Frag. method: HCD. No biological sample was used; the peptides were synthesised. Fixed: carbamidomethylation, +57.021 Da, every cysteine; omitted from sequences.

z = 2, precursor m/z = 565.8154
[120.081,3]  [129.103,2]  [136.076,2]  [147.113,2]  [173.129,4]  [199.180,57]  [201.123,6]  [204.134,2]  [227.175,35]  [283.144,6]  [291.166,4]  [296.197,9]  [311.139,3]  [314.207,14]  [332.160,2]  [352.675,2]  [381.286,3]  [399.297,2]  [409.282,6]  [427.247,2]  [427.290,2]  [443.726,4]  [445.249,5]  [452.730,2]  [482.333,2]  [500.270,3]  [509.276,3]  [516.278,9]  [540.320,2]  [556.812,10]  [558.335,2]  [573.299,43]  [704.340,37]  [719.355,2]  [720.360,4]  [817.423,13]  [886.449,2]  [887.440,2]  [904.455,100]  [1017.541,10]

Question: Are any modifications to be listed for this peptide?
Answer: Modifications to report: none.

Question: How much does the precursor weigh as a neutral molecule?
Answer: That works out to 1129.616 Da: (m/z − 1.00728) × 2.

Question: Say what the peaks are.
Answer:
* 147.113 = y1 +K
* 204.134 = y2 +G
* 291.166 = y3 +S
* 516.278 = y5 +PQ
* 573.299 = y6 +G
* 704.340 = y7 +M
* 352.675 = y7^2+
* 817.423 = y8 +L
* 904.455 = y9 +S
* 452.730 = y9^2+
* 1017.541 = y10 +L
* 509.276 = y10^2+
* 227.175 = b2 +IL
* 314.207 = b3 +S
* 427.290 = b4 +L
* 558.335 = b5 +M
* 129.103 = y1-H2O
* 886.449 = y9-H2O
* 443.726 = y9-H2O^2+
* 500.270 = y10-H2O^2+
* 296.197 = b3-H2O
* 409.282 = b4-H2O
* 540.320 = b5-H2O
* 199.180 = a2
* 399.297 = a4
* 556.812 = parent-H2O^2+
* 173.129 = internal LS-CO
* 201.123 = internal LS
* 445.249 = internal LSLM

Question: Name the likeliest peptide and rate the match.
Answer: ILSLMGPQSGK
Chance of being right: 99%

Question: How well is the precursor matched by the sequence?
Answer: Referenced to the computed m/z of 565.8155, the error is -0.3 ppm.

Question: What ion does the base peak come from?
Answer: At m/z 904.455: y9, corresponding to the last 9 residues (SLMGPQSGK), charge 1+.